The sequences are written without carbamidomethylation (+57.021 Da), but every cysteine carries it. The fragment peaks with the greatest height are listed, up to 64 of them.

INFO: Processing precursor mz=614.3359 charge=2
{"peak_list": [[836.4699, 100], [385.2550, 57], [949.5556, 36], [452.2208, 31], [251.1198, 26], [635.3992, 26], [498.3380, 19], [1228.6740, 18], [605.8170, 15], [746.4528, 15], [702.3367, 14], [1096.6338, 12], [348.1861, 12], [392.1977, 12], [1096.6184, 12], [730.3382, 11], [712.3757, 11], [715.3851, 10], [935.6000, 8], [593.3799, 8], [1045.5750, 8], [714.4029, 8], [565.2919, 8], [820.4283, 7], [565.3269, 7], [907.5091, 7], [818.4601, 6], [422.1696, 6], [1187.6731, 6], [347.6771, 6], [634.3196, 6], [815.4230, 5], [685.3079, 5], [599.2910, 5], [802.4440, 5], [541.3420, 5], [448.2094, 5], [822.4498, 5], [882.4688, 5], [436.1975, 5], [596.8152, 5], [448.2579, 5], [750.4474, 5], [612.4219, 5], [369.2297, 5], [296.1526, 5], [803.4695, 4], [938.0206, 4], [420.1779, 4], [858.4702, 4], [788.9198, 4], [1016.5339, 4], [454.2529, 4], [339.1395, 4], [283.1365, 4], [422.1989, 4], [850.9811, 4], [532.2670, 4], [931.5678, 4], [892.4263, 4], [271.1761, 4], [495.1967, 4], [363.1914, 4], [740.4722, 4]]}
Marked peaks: 385.2550 y_3 +PLR; 498.3380 y_4 +I; 635.3992 y_5 +H; 836.4699 y_7 +SN; 949.5556 y_8 +L; 1096.6338 y_9 +F; 392.1977 b_3 +MFL; 730.3382 b_6 +SNH; 271.1761 y_2-NH3; 818.4601 y_7-H2O; 251.1198 a_2; 702.3367 a_6; 605.8170 p-NH3^2+; 339.1395 int(SNH); 452.2208 int(LSNH)
Peptide: MFLSNHIPLR [near certain, 99%]
Mods: none
Formula: C56H90N16O13S
Monoisotopic mass: 1226.6594 Da
Precursor error: -1.8 ppm
Backbone bonds with an ion: 6 of 9
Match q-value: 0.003
From protein: UDP-glucose:glycoprotein glucosyltransferase 1 (Uggt1, Q6P5E4)
Organism: Mus musculus
Neutral mass: 1226.657 Da
Specificity: one end was not made by the enzyme

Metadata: The sample is from Mus musculus. Recorded for this sample: material: sperm from caudal epididymis; time: 8 weeks old; multiplexed genotypes: Tmem232 knockout and wild type. The digest was prepared with trypsin. Source instrument: timsTOF Pro. Fragments with a clear isotope pattern were recalculated as singly charged ions.